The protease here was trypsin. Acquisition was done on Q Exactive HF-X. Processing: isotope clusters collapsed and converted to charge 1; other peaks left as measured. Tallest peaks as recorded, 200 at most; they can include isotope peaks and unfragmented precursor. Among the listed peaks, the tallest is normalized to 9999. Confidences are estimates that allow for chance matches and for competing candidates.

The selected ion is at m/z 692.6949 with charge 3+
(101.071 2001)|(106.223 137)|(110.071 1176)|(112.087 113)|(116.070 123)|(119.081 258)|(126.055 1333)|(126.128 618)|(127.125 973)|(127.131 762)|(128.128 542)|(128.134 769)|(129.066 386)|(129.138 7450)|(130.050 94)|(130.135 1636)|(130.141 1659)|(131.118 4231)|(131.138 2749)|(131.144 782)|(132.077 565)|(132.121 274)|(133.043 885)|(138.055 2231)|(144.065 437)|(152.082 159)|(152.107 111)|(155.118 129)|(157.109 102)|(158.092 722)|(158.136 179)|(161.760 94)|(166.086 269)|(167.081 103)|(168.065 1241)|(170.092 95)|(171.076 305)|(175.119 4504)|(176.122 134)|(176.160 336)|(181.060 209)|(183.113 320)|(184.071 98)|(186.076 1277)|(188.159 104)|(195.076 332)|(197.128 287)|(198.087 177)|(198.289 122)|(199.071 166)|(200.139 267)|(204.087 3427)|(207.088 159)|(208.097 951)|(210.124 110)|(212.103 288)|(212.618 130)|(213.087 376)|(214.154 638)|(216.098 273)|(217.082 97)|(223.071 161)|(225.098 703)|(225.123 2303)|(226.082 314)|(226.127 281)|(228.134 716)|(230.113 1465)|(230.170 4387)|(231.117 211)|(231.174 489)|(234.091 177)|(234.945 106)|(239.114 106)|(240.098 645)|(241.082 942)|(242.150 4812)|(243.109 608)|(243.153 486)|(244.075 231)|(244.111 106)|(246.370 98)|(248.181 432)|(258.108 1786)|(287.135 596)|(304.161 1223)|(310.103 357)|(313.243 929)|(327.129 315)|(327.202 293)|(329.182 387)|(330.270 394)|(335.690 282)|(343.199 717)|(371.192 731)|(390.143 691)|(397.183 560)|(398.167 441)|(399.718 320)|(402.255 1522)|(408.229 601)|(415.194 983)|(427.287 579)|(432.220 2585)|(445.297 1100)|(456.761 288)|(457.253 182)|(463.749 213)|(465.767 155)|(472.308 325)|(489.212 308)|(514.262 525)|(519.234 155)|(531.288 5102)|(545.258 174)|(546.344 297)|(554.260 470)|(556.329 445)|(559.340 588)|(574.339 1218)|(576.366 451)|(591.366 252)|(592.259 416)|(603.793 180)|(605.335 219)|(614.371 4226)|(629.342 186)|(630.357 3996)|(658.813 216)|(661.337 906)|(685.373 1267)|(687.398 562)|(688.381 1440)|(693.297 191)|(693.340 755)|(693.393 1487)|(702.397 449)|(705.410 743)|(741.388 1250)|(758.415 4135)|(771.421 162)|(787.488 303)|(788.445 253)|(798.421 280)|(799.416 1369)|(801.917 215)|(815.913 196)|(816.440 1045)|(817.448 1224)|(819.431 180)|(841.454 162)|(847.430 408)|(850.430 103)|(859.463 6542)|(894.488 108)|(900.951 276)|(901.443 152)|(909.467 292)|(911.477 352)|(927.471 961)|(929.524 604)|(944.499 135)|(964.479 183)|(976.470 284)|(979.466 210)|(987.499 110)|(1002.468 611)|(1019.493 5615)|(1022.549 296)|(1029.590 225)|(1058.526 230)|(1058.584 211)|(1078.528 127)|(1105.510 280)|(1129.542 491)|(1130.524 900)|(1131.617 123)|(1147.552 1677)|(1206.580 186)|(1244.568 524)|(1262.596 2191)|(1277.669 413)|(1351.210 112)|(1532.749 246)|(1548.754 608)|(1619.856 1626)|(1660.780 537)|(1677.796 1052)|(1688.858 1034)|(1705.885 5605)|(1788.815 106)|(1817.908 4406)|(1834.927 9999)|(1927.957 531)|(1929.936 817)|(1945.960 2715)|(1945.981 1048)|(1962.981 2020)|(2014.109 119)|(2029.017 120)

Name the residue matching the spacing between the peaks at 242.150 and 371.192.
Measured gap 129.042 versus residue mass 129.043: a match to glutamate (E).

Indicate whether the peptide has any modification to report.
Yes. The peptide carries the following: a TMT 6/10/11-plex tag on K5 and carbamidomethylation on C8.

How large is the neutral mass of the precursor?
With 1.00728 as the proton mass, (m/z − 1.00728) × 3 = 2075.063 Da.

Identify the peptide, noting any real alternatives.
1. IQESK(+229.16)NQC(+57.02)TQVVQER	confident

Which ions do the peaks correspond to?
imm. Q 101.07 | imm. R-NH3 112.09 | reporter 126.13 | reporter 127.13 | reporter 127.13 | reporter 128.13 | reporter 128.13 | reporter 129.14 | reporter 130.14 | reporter 130.14 | reporter 131.14 | reporter 131.14 | imm. C(cam) 133.04 | y1-H2O 157.11 | y1-NH3 158.09 | y1 175.12 | y1 isotope 176.12 | ES-H2O internal 199.07 | QV-CO internal 200.14 | TQ-H2O internal 212.10 | a2 214.15 | ES internal 217.08 | b2-NH3 225.12 | b2-NH3 isotope 226.13 | QV internal 228.13 | TQ internal 230.11 | tag ion 230.17 | TQ internal isotope 231.12 | tag ion isotope 231.17 | QE-H2O internal 240.10 | b2 242.15 | NQ internal 243.11 | b2 isotope 243.15 | NQ internal isotope 244.11 | QE internal 258.11 | y2-NH3 287.14 | y2 304.16 | QVV internal 327.20 | TQV internal 329.18 | a3 343.20 | b3 371.19 | QC(+57.02)T internal 390.14 | y3-NH3 415.19 | SK(+229.16)-H2O internal 427.29 | y3 432.22 | SK(+229.16) internal 445.30 | K(+229.16)N internal 472.31 | C(+57.02)TQV internal 489.21 | y4-NH3 514.26 | y4 531.29 | ESK(+229.16)-H2O internal 556.33 | SK(+229.16)N internal 559.34 | ESK(+229.16) internal 574.34 | y5 630.36 | SK(+229.16)NQ internal 687.40 | ESK(+229.16)N internal 688.38 | QESK(+229.16) internal 702.40 | y6-NH3 741.39 | y6 758.42 | y7-H2O 841.45 | y7 859.46 | b6 929.52 | y8-NH3 1002.47 | y8 1019.49 | y9-H2O 1129.54 | y9-NH3 1130.52 | y9 1147.55 | y10-NH3 1244.57 | y12-NH3 1688.86 | y12 1705.89 | y13-NH3 1817.91 | y13 1834.93 | y14-NH3 1945.96 | y14 1962.98

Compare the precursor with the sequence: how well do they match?
Against the calculated m/z of 692.6950, the error is -0.2 ppm.

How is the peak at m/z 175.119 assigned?
The peak at m/z 175.119 comes from y1, that is, the last residue (R), charge 1+.